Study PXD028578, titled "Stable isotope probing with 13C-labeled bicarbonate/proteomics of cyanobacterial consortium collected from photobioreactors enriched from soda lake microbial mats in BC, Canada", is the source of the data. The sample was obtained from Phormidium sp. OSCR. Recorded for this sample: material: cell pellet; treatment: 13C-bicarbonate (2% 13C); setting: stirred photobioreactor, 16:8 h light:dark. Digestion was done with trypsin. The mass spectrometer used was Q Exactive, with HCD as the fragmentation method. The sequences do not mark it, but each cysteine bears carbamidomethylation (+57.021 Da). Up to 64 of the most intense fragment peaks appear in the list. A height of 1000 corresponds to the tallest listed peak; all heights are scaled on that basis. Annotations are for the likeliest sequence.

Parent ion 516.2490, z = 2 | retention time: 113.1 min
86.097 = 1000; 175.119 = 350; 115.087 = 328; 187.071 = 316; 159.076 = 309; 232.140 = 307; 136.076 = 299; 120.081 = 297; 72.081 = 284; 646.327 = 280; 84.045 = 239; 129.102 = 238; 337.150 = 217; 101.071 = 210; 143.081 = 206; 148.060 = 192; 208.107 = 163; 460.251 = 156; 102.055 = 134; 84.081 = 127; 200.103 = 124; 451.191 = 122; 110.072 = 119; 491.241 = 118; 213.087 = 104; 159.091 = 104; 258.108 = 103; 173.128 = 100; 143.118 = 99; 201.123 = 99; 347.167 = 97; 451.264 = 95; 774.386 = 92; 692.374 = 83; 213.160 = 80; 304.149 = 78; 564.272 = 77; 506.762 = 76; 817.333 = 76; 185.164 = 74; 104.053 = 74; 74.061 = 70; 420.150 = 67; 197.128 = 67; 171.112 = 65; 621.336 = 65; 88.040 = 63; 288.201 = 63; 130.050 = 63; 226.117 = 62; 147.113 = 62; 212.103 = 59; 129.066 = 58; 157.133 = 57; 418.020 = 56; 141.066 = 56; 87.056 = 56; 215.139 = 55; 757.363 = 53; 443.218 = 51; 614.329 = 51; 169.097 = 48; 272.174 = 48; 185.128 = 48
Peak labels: 175.12: y1 +R; 232.14: y2 +G; 347.17: y3 +D; 460.25: y4 +L; 646.33: y5 +W; 774.39: y6 +Q; 187.07: b2 +DA; 258.11: b3 +A; 757.36: y6-NH3; 88.04: a1; 159.08: a2; 84.05: Imm-Q-NH3; 86.10: Imm-L/I; 101.07: Imm-Q; 159.09: Imm-W
Match: DAAQWLDGR
Est. probability: 99%
Modified residues: none | Molecular formula: C44H66N14O15 | Calculated monoisotopic mass: 1030.4832 Da | Error: +0.2 ppm | Explained intensity: 41% | Measured neutral mass: 1030.483 Da | Residues whose order the peaks leave open: D1-A2